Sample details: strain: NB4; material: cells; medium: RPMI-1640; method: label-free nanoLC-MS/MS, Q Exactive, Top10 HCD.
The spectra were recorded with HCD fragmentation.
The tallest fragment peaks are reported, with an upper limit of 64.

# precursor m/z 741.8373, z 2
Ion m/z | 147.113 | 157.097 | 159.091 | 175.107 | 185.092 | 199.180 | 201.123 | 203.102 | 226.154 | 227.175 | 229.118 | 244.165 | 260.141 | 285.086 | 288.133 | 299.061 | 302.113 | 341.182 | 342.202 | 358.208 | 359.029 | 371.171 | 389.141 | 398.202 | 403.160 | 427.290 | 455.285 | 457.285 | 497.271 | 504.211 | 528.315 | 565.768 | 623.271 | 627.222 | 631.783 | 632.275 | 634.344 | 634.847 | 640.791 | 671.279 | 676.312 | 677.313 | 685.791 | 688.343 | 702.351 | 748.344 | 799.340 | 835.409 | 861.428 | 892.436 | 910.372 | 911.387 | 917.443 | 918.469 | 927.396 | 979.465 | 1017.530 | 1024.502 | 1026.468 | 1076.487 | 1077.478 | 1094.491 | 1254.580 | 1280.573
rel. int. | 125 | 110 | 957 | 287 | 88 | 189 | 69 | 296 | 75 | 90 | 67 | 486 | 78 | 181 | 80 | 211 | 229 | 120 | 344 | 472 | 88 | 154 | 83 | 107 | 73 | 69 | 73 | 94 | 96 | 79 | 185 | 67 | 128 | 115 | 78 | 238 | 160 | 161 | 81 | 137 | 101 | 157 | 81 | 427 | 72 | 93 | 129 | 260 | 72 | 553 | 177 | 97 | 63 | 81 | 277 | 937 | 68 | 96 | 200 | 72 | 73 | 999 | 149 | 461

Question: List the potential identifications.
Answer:
* TTWDSGFC[+57.0215]AVNPK: 99%

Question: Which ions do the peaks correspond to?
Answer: {"y1": 147.113, "Imm-W": 159.091, "a2": 175.107, "b2-H2O": 185.092, "b2": 203.102, "y2-H2O": 226.154, "y2": 244.165, "internal TW-CO": 260.141, "internal TW": 288.133, "internal WD": 302.113, "y3-NH3": 341.182, "y3": 358.208, "b3-H2O": 371.171, "internal TWD": 403.160, "b4": 504.211, "y5": 528.315, "y11-H2O^2+": 631.783, "y11-NH3^2+": 632.275, "y11^2+": 640.791, "y6": 688.343, "y7": 835.409, "y8": 892.436, "y9": 979.465, "y10-H2O": 1076.487, "y10": 1094.491, "y11": 1280.573}

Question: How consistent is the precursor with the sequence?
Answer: Error in ppm: -0.6 (calculated m/z 741.8377).

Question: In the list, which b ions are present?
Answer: b2 and b4.

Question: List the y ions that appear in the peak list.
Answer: y1, y2, y3, y5, y6, y7, y8, y9, y10 and y11.

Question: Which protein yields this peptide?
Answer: Coronin-1A (CORO1A, P31146), residues 33 to 45.